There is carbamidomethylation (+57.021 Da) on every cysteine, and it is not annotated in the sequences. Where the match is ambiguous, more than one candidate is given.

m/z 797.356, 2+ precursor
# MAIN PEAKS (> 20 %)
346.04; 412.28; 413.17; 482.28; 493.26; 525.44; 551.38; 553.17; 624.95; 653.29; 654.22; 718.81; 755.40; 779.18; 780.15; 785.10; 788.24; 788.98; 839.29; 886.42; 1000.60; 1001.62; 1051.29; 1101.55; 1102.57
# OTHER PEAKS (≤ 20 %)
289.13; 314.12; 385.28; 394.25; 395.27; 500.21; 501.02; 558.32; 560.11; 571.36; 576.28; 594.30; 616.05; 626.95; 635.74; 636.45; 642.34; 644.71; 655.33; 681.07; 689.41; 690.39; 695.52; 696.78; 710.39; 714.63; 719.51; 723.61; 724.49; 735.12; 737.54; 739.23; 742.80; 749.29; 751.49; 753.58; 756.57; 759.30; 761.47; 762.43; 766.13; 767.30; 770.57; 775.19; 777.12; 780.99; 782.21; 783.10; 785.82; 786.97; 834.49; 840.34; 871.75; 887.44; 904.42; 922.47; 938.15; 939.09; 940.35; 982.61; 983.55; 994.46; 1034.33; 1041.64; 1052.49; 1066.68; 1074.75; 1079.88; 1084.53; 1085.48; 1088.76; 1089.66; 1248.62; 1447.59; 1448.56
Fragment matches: 1101.55 y9; 755.40 y6; 839.29 b7; 346.04 b3; 1000.60 y8; 788.24 precursor-H2O 2+; 886.42 y7; 654.22 y5; 525.44 y4; 718.81 y12 2+; 1102.57 y9 isotope; 493.26 b4; 1001.62 y8 isotope; 551.38 y9 2+; 653.29 y11 2+; 624.95 y10 2+; 412.28 y3; 756.57 y6 isotope; 1084.53 y9-NH3; 594.30 b5; 576.28 b5-H2O; 289.13 b2; 840.34 b7 isotope; 394.25 y3-H2O; 1447.59 b12; 940.35 b8; 1085.48 y9-NH3 isotope; 887.44 y7 isotope; 1448.56 b12 isotope; 655.33 y5 isotope; 1248.62 y10
First choice: [Formyl]-EMGFTNMTEIQHK - 90%
PTMs: formylation on the N-terminus
Formula: C67H104N18O23S2
Theoretical neutral mass: 1592.6963 Da
Intensity explained: 45%
Cleavages seen: 11 of 12
Species: Homo sapiens
Precursor neutral mass: 1592.697 Da

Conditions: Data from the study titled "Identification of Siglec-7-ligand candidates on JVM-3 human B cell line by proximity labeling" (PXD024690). Sample from Homo sapiens. Conditions of this sample: strain: JVM-3; material: cells; treatment: Siglec-7-Fc bait; extract: streptavidin pull-down of proximity-biotinylated proteins. Digestion was done with trypsin. Spectra from LTQ Orbitrap Elite, fragmentation method CID. Fragment m/z values are accurate only to about 0.5.